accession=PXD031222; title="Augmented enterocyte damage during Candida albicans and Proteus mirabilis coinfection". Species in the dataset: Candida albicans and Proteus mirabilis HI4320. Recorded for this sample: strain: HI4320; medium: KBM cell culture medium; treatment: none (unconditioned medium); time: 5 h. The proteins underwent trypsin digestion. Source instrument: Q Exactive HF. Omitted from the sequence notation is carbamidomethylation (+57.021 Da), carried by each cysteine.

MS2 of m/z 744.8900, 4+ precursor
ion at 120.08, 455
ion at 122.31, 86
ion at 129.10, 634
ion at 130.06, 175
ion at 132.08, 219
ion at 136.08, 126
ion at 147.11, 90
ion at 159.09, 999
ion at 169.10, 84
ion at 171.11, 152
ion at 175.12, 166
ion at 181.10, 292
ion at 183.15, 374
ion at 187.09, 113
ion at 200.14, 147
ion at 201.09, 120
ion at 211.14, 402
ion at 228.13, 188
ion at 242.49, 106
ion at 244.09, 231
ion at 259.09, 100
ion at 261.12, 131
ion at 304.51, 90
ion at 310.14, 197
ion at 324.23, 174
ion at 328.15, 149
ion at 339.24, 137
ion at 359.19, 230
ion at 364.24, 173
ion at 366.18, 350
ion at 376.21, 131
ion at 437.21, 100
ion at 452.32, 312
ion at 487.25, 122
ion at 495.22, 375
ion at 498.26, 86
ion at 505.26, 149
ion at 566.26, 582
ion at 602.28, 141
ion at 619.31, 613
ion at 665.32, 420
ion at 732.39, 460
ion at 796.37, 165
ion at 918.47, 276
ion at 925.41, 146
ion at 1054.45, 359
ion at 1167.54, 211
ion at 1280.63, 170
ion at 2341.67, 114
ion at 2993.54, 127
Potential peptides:
#1 DLHEAVMEEIIKPILPTEWLNEQTK (99%)
Modifications: none
Theoretical neutral mass: 2975.5314 Da
Bond coverage: 15 of 24
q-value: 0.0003
Protein: S-adenosylmethionine synthase (metK, B4F1A5)
Residues: 198-222
Neutral mass: 2975.531 Da
Order not shown by the fragments: D1-H3, K12-E18, Q23-T24
Peak labels: y1-18 129.10 | y1 147.11 | immonium W 159.09 | int AV 171.11 | int PI-28 183.15 | int LN-28 200.14 | int EA 201.09 | int PI 211.14 | int LN 228.13 | int NE 244.09 | int EE 259.09 | int PTE-18 310.14 | int PIL 324.23 | int PTE 328.15 | int IKP 339.24 | y3-17 359.19 | b3 366.18 | y3 376.21 | int HEAV 437.21 | int IIKP 452.32 | y4-18 487.25 | b4 495.22 | y4 505.26 | b5 566.26 | y5-17 602.28 | y5 619.31 | b6 665.32 | y6 732.39 | b7 796.37 | y7 918.47 | b8 925.41 | b9 1054.45 | b10 1167.54 | b11 1280.63